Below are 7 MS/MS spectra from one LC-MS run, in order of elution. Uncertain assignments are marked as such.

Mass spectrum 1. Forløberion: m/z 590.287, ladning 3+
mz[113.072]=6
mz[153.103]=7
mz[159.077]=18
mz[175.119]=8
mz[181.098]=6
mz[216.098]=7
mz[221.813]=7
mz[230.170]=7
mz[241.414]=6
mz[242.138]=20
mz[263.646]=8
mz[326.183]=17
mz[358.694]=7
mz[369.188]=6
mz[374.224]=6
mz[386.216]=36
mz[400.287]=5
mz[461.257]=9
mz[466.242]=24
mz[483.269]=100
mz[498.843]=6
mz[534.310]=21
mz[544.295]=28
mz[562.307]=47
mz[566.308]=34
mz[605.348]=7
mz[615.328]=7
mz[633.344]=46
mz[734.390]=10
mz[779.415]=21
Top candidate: (+229.16)-GSSTATGTGGVT(+79.97)PPGGR 0.99
Theoretical neutral mass: 1767.8355 Da
Ions assigned:
mz[113.072]=6 "n/a"
mz[153.103]=7 "n/a"
mz[159.077]=18 "internal TG"
mz[175.119]=8 "y1"
mz[181.098]=6 "n/a"
mz[216.098]=7 "internal GTG"
mz[221.813]=7 "n/a"
mz[230.170]=7 "cleaved tag"
mz[241.414]=6 "n/a"
mz[242.138]=20 "y5 2+"
mz[263.646]=8 "n/a"
mz[326.183]=17 "n/a"
mz[358.694]=7 "n/a"
mz[369.188]=6 "y4-NH3"
mz[374.224]=6 "b2"
mz[386.216]=36 "y4"
mz[400.287]=5 "n/a"
mz[461.257]=9 "b3"
mz[466.242]=24 "y5-NH3"
mz[483.269]=100 "y5"
mz[498.843]=6 "n/a"
mz[534.310]=21 "a4"
mz[544.295]=28 "b4-H2O"
mz[562.307]=47 "b4"
mz[566.308]=34 "y6-H3PO4"
mz[605.348]=7 "a5"
mz[615.328]=7 "b5-H2O"
mz[633.344]=46 "b5"
mz[734.390]=10 "b6"
mz[779.415]=21 "y9-H3PO4"

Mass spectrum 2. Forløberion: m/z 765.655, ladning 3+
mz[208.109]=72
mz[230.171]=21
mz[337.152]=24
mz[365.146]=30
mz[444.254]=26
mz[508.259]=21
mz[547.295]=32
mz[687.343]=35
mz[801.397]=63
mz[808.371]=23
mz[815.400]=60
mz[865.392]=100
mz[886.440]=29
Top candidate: (+229.16)-ETSM(+15.99)GGGSS(+79.97)PEAQQDSVM(+15.99)R 0.50; else (+229.16)-ETSM(+15.99)GGGS(+79.97)SPEAQQDSVM(+15.99)R 0.05; else another sequence or form 0.45
These differ only in where the modification sits.
Ions assigned under the best match:
mz[208.109]=72 "n/a"
mz[230.171]=21 "cleaved tag"
mz[337.152]=24 "n/a"
mz[365.146]=30 "n/a"
mz[444.254]=26 "y4-CH4SO"
mz[508.259]=21 "y4"
mz[547.295]=32 "b3"
mz[687.343]=35 "y6-CH4SO"
mz[801.397]=63 "b7-CH4SO"
mz[808.371]=23 "b6"
mz[815.400]=60 "y7-CH4SO"
mz[865.392]=100 "b7"
mz[886.440]=29 "y8-CH4SO"

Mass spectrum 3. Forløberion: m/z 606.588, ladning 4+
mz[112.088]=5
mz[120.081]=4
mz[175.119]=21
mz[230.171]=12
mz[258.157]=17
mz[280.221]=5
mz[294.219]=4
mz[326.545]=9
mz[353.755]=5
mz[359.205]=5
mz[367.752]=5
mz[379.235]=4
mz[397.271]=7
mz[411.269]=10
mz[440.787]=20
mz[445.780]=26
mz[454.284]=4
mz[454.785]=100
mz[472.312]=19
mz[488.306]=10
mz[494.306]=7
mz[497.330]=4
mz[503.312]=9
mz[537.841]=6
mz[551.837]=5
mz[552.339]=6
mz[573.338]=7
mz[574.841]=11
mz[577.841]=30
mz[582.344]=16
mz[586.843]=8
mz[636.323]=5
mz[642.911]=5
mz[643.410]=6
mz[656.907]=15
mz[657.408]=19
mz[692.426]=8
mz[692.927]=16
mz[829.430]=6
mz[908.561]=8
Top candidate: (+229.16)-K(+229.16)FSSPPPLAIGTSS(+79.97)PSRR 0.70; else (+229.16)-K(+229.16)FSSPPPLAIGTS(+79.97)SPSRR 0.15; else (+229.16)-K(+229.16)FSSPPPLAIGT(+79.97)SSPSRR 0.10
These differ only in where the modification sits.
Ions assigned under the best match:
mz[112.088]=5 "imm(R-NH3)"
mz[120.081]=4 "imm(F)"
mz[175.119]=21 "y1"
mz[230.171]=12 "cleaved tag"
mz[258.157]=17 "y4 2+"
mz[280.221]=5 "n/a"
mz[294.219]=4 "b1 2+"
mz[326.545]=9 "n/a"
mz[353.755]=5 "n/a"
mz[359.205]=5 "n/a"
mz[367.752]=5 "b2 2+"
mz[379.235]=4 "internal PPLA"
mz[397.271]=7 "n/a"
mz[411.269]=10 "b3 2+"
mz[440.787]=20 "n/a"
mz[445.780]=26 "b4-H2O 2+"
mz[454.284]=4 "n/a"
mz[454.785]=100 "b4 2+"
mz[472.312]=19 "n/a"
mz[488.306]=10 "n/a"
mz[494.306]=7 "b5-H2O 2+"
mz[497.330]=4 "n/a"
mz[503.312]=9 "b5 2+"
mz[537.841]=6 "n/a"
mz[551.837]=5 "b6 2+"
mz[552.339]=6 "b6 2+ isotope"
mz[573.338]=7 "n/a"
mz[574.841]=11 "n/a"
mz[577.841]=30 "n/a"
mz[582.344]=16 "n/a"
mz[586.843]=8 "n/a"
mz[636.323]=5 "n/a"
mz[642.911]=5 "n/a"
mz[643.410]=6 "n/a"
mz[656.907]=15 "b8 2+"
mz[657.408]=19 "b8 2+ isotope"
mz[692.426]=8 "b9 2+"
mz[692.927]=16 "n/a"
mz[829.430]=6 "y8-H3PO4"
mz[908.561]=8 "b4"

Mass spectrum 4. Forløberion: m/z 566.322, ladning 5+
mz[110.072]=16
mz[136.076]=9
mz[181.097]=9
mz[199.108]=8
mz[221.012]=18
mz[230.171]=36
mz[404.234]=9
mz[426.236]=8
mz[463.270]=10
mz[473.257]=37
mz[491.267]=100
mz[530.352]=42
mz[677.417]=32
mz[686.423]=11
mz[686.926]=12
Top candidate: (+229.16)-SSSPLPTVQLHPQS(+79.97)PTAGK(+229.16)K(+229.16) 0.50; else another sequence or form 0.50
Ions assigned:
mz[110.072]=16 "imm(H)"
mz[136.076]=9 "n/a"
mz[181.097]=9 "internal PT-H2O"
mz[199.108]=8 "internal PT"
mz[221.012]=18 "n/a"
mz[230.171]=36 "cleaved tag"
mz[404.234]=9 "b2"
mz[426.236]=8 "internal PTVQ"
mz[463.270]=10 "a3"
mz[473.257]=37 "b3-H2O"
mz[491.267]=100 "b3"
mz[530.352]=42 "y6 2+"
mz[677.417]=32 "y9-H3PO4 2+"
mz[686.423]=11 "n/a"
mz[686.926]=12 "n/a"

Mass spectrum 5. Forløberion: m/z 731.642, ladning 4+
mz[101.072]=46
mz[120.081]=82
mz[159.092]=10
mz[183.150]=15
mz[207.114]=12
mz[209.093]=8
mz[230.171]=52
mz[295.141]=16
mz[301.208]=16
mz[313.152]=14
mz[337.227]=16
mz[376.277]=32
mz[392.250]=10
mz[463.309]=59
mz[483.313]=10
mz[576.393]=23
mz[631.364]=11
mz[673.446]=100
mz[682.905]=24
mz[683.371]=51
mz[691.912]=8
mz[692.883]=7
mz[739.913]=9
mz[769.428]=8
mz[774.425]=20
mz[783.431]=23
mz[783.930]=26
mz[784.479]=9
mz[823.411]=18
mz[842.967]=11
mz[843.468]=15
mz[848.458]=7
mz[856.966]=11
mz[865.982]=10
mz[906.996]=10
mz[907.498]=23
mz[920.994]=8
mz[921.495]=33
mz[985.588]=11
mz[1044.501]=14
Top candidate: (+229.16)-AIS(+79.97)SEGARPAVDLSFQPSQPLSK(+229.16) 0.80; else (+229.16)-AISS(+79.97)EGARPAVDLSFQPSQPLSK(+229.16) 0.20
These differ only in where the modification sits.
Ions assigned under the best match:
mz[101.072]=46 "imm(Q)"
mz[120.081]=82 "imm(F)"
mz[159.092]=10 "n/a"
mz[183.150]=15 "n/a"
mz[207.114]=12 "n/a"
mz[209.093]=8 "n/a"
mz[230.171]=52 "cleaved tag"
mz[295.141]=16 "internal QPS-H2O"
mz[301.208]=16 "b1"
mz[313.152]=14 "internal QPS"
mz[337.227]=16 "y4 2+"
mz[376.277]=32 "y1"
mz[392.250]=10 "y5-H2O 2+"
mz[463.309]=59 "y2"
mz[483.313]=10 "b3-H3PO4"
mz[576.393]=23 "y3"
mz[631.364]=11 "n/a"
mz[673.446]=100 "y4"
mz[682.905]=24 "n/a"
mz[683.371]=51 "b12-H3PO4 2+"
mz[691.912]=8 "n/a"
mz[692.883]=7 "n/a"
mz[739.913]=9 "b13-H3PO4 2+"
mz[769.428]=8 "n/a"
mz[774.425]=20 "n/a"
mz[783.431]=23 "b14-H3PO4 2+"
mz[783.930]=26 "b14-H3PO4 2+ isotope"
mz[784.479]=9 "y5-NH3"
mz[823.411]=18 "b14-H2O 2+"
mz[842.967]=11 "n/a"
mz[843.468]=15 "n/a"
mz[848.458]=7 "n/a"
mz[856.966]=11 "b15-H3PO4 2+"
mz[865.982]=10 "n/a"
mz[906.996]=10 "n/a"
mz[907.498]=23 "n/a"
mz[920.994]=8 "b16-H3PO4 2+"
mz[921.495]=33 "n/a"
mz[985.588]=11 "y7"
mz[1044.501]=14 "n/a"

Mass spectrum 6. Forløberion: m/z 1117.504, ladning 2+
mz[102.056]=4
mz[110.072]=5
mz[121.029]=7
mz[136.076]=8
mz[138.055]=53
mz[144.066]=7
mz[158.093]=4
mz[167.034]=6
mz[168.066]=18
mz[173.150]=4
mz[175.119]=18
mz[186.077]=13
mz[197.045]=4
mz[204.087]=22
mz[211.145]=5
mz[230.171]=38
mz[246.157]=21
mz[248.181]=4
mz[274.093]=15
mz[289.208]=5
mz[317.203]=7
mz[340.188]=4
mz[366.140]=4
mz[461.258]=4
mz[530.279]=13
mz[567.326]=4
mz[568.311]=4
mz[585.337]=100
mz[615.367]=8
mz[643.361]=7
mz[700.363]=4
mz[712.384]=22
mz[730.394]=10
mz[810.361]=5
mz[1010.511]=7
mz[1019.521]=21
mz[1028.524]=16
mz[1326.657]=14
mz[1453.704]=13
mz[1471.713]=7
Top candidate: (+229.16)-SSGS(+79.97)LS(+79.97)PGLETEDPLEAR 0.90
Theoretical neutral mass: 2232.9755 Da
Ions assigned:
mz[102.056]=4 "imm(E)"
mz[110.072]=5 "n/a"
mz[121.029]=7 "n/a"
mz[136.076]=8 "n/a"
mz[138.055]=53 "n/a"
mz[144.066]=7 "n/a"
mz[158.093]=4 "y1-NH3"
mz[167.034]=6 "n/a"
mz[168.066]=18 "n/a"
mz[173.150]=4 "n/a"
mz[175.119]=18 "y1"
mz[186.077]=13 "n/a"
mz[197.045]=4 "n/a"
mz[204.087]=22 "n/a"
mz[211.145]=5 "n/a"
mz[230.171]=38 "cleaved tag"
mz[246.157]=21 "y2"
mz[248.181]=4 "n/a"
mz[274.093]=15 "n/a"
mz[289.208]=5 "a1"
mz[317.203]=7 "b1"
mz[340.188]=4 "internal PLE"
mz[366.140]=4 "n/a"
mz[461.258]=4 "b3"
mz[530.279]=13 "b4-H3PO4"
mz[567.326]=4 "y5-H2O"
mz[568.311]=4 "y5-NH3"
mz[585.337]=100 "y5"
mz[615.367]=8 "n/a"
mz[643.361]=7 "b5-H3PO4"
mz[700.363]=4 "y6"
mz[712.384]=22 "n/a"
mz[730.394]=10 "n/a"
mz[810.361]=5 "b6-H3PO4"
mz[1010.511]=7 "n/a"
mz[1019.521]=21 "n/a"
mz[1028.524]=16 "n/a"
mz[1326.657]=14 "y12"
mz[1453.704]=13 "n/a"
mz[1471.713]=7 "n/a"

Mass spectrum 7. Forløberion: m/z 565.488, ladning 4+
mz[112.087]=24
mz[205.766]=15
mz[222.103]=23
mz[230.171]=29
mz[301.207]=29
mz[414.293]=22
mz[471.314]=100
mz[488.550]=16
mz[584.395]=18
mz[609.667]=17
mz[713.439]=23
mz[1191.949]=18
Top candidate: (+229.16)-ALGS(+79.97)EPHFFDRC(+57.02)Y(+79.97)DR 0.60; else another sequence or form 0.40
Ions assigned:
mz[112.087]=24 "imm(R-NH3)"
mz[205.766]=15 "n/a"
mz[222.103]=23 "n/a"
mz[230.171]=29 "cleaved tag"
mz[301.207]=29 "b1"
mz[414.293]=22 "b2"
mz[471.314]=100 "b3"
mz[488.550]=16 "n/a"
mz[584.395]=18 "n/a"
mz[609.667]=17 "n/a"
mz[713.439]=23 "n/a"
mz[1191.949]=18 "n/a"

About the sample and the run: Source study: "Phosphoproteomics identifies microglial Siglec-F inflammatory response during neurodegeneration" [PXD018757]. Species of origin: Mus musculus. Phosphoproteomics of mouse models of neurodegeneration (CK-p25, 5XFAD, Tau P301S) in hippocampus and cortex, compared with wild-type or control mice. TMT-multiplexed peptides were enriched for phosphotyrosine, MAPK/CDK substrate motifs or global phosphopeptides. Conditions of this sample: method: TMT labelled, phosphopeptide enrichment, LC-MS/MS. Digestion was done with trypsin. Fragmentation method: HCD.